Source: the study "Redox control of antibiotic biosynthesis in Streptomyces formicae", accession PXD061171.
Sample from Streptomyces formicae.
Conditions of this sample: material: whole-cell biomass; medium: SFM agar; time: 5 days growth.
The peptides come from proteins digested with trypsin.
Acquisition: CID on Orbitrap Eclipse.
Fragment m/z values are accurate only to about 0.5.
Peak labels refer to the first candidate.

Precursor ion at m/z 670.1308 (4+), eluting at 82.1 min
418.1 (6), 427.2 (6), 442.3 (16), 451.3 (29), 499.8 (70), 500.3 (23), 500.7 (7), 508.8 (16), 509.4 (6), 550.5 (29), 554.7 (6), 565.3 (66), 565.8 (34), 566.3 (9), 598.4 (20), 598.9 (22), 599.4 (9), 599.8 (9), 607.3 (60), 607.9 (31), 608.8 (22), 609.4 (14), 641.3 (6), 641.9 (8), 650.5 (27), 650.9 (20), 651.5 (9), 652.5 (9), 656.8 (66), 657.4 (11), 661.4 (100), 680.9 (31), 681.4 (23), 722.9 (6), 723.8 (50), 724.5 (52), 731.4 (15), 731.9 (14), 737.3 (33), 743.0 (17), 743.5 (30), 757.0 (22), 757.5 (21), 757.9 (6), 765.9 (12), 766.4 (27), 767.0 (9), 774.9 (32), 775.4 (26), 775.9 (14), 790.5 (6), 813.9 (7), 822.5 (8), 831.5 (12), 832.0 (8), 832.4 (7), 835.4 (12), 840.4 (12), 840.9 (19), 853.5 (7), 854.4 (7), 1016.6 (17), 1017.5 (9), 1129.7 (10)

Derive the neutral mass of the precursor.
2676.494 Da, from (m/z − 1.00728) × 4.

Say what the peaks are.
| m/z | ion |
|---|---|
| 451.3 | y1 |
| 550.5 | y4++ |
| 554.7 | y9+++ |
| 565.3 | b8++ |
| 607.3 | y5++ |
| 650.5 | b10-H2O++ |
| 652.5 | b3 |
| 657.4 | y12+++ |
| 680.9 | y6++ |
| 766.4 | b5 |
| 774.9 | y8++ |
| 831.5 | y9++ or b13-H2O++ |
| 835.4 | b6-H2O |
| 840.9 | b13++ |
| 853.5 | b6 |
| 1016.6 | b7 |
| 1017.5 | b7 M+1 |
| 1129.7 | b8 |

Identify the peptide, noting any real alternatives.
(tmtpro)-SFLGGSYLSTFNTDK(tmtpro)K(tmtpro)
Chance of being right: 99%
Other possibilities: -